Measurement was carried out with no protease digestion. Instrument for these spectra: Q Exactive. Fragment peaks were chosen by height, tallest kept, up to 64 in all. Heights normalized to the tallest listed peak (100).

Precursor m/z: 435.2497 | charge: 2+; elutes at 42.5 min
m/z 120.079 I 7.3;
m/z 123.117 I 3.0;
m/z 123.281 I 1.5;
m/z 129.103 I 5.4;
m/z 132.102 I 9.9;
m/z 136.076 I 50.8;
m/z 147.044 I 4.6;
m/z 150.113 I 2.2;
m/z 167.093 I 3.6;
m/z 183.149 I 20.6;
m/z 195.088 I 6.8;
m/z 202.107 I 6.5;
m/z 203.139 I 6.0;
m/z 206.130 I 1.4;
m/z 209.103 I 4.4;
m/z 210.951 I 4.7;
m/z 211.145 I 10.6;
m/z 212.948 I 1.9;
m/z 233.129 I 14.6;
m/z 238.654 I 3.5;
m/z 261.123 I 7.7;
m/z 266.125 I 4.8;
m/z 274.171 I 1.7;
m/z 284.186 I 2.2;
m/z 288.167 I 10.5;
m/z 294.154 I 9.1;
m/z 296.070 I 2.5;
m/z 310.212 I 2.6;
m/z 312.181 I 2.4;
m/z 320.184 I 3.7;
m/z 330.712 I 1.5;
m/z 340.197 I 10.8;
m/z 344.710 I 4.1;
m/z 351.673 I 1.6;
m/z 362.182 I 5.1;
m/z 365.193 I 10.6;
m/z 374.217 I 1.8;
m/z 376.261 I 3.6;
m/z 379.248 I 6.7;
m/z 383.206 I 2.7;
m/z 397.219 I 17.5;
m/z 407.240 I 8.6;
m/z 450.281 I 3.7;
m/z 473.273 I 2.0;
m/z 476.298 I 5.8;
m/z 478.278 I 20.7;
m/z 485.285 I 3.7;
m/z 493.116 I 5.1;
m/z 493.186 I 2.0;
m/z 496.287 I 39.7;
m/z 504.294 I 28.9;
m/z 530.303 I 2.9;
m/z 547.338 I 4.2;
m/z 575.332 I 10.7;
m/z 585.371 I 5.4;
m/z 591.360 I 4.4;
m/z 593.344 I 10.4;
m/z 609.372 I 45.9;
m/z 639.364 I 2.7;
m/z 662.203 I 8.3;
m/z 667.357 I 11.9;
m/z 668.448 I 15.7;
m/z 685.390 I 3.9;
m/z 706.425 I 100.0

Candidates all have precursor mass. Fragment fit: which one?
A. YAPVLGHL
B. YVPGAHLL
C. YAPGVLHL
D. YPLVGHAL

D. In terms of matched b and y ions, the counts are 2 for A, 2 for B, 2 for C and 10 for D.

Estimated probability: 99%
Marked peaks:
mz,ion
132.10,y1
136.08,Y immonium
167.09,int GH-CO
183.15,int PL-CO
195.09,int GH
203.14,y2
209.10,int HA
211.15,int PL
233.13,a2
261.12,b2
266.13,int GHA
294.15,int VGH
310.21,int PLV
340.20,y3
365.19,int VGHA
397.22,y4
407.24,int LVGH
473.27,b4
496.29,y5
504.29,int PLVGH
575.33,int PLVGHA
609.37,y6
639.36,a6
667.36,b6
706.43,y7